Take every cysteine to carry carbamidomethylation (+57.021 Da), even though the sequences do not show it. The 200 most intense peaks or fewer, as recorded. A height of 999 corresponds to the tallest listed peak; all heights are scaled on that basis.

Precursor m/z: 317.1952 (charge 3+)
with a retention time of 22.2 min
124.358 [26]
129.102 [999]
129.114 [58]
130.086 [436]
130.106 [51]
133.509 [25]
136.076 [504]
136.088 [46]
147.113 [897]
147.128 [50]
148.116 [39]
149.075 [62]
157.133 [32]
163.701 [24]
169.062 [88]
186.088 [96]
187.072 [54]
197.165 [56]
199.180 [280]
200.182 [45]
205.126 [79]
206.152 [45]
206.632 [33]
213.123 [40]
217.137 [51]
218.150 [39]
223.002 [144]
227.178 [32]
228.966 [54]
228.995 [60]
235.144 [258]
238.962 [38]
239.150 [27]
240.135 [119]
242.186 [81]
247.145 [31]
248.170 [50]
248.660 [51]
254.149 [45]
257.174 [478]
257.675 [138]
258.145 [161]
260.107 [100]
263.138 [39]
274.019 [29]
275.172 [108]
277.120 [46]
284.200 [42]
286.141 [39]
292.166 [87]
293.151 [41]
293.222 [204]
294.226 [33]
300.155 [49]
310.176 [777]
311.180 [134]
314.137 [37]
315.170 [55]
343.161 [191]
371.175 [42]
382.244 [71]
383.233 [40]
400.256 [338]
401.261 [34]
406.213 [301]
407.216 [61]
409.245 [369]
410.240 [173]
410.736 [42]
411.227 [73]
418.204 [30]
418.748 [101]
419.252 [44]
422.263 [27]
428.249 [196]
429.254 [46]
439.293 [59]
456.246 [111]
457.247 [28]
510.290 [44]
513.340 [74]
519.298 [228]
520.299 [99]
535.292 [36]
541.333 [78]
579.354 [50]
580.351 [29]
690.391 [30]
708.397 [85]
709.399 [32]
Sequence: LKEGIVYK, 99%
Formula: C45H76N10O12 | Precursor error: -0.7 ppm | Bonds covered: 7 of 7 | Measured neutral mass: 948.564 Da | Stretches of unproven order: none
Peak assignments: y1 147.113, y2 310.176, y3 409.245, y3^2 205.126, y5 579.354, y6 708.397, y7^2 418.748, b2 242.186, b4 428.249, b5 541.333, y1-H2O 129.102, y1-NH3 130.086, y2-H2O 292.166, y2-NH3 293.151, b4-H2O 410.240, b4-NH3 411.227, a4 400.256, a5 513.340, int EGI 300.155, immonium Y 136.076, y1-H2O iso1 130.106, y1 iso1 148.116, y2 iso1 311.180, a4 iso1 401.261, y7^2 iso1 419.252, b4 iso1 429.254, y6 iso1 709.399

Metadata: Sample details: organism: Metallosphaera javensis and Candidatus Micrarchaeota ARM-1; material: whole cells; treatment: co-culture with symbiont ARM-1. Peptides were produced with trypsin as the protease. Instrument = Orbitrap Exploris 480; fragmentation = HCD.